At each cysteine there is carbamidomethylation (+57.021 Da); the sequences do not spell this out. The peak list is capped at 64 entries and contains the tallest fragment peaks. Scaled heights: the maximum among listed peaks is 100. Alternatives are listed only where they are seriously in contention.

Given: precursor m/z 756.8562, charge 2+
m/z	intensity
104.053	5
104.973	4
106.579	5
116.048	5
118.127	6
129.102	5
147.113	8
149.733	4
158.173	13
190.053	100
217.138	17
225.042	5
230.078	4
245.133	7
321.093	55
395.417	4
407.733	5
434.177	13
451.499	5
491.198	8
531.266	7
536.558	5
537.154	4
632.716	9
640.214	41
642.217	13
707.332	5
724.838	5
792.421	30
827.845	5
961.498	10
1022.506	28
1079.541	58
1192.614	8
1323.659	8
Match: [Acetyl]-M[Oxidation]MLGTEGGEGFVVK, high
Elemental formula: C65H105N15O22S2
Cleavages seen: 6 of 13
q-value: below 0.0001
Species: Homo sapiens
Measured neutral mass: 1511.698 Da
Annotated peaks: {"104.053": "immonium M", "129.102": "y1-H2O", "147.113": "y1", "190.053": "b1", "217.138": "int. ML-CO", "245.133": "int. ML", "321.093": "b2", "434.177": "b3", "491.198": "b4", "531.266": "y11-H2O^2+", "792.421": "y8", "1022.506": "y10", "1079.541": "y11", "1192.614": "y12", "1323.659": "y13"}

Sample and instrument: Species: Homo sapiens. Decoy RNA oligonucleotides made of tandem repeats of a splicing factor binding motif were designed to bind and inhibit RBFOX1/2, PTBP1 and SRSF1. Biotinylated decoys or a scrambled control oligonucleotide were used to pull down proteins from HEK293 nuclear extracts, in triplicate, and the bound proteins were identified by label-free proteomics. Conditions of this sample: strain: HEK293; material: nuclear extract; extract: biotinylated RNA oligonucleotide pull-down. The enzyme used for digestion was trypsin. The instrument used was Q Exactive. These are deconvoluted peaks, so an ion of higher charge, the precursor included, can appear at its 1+ m/z.